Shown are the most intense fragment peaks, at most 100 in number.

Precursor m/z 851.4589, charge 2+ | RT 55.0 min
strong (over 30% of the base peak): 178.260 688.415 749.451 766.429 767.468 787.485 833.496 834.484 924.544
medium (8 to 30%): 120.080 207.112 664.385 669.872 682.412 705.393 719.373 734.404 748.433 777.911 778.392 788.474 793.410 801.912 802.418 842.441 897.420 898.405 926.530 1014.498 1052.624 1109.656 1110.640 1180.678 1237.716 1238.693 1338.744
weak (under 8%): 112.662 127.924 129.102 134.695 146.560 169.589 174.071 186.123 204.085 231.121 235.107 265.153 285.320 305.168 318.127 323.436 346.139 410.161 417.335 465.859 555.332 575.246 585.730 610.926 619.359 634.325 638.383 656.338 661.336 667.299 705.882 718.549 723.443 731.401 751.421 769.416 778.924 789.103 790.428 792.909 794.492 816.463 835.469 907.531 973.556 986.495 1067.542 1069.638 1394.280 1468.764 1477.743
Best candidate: FSETGAGKHVPRAVFV
Probability correct: 99%
PTMs: none; Monoisotopic mass: 1700.8998 Da; Error: +2.0 ppm; Explained intensity: 45%; Backbone bonds with an ion: 13 of 15; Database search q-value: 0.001; Neutral mass: 1700.903 Da; Residues whose order the peaks leave open: P11-R12, A13-V14
Fragment assignments: imm F = 120.080, int GK = 186.123, a2 = 207.112, b2 = 235.107, y2 = 265.153, int SET = 318.127, b3-H2O = 346.139, y10 2+ = 555.332, b6-H2O = 575.246, y12 2+ = 619.359, b12 2+ = 634.325, b13-NH3 2+ = 661.336, y6 = 688.415, b14 2+ = 719.373, y14 2+ = 734.404, y15-NH3 2+ = 769.416, y15 2+ = 777.911, y7 = 787.485, b15 2+ = 792.909, b15 2+ M+1 = 793.410, prec-H2O 2+ = 842.441, b9-H2O = 897.420, b9-NH3 = 898.405, y8-NH3 = 907.531, y8 = 924.544, a10 = 986.495, b10 = 1014.498, y9 = 1052.624, y10 = 1109.656, y11 = 1180.678, y12 = 1237.716, y13 = 1338.744

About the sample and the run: The sample analysed here came from Homo sapiens. Sample details: clinical group: acute myeloid leukemia; extract: HLA-bound peptides (immunoprecipitation). No enzymatic digestion preceded the measurement of these peptides. For these spectra the fragmentation method was HCD.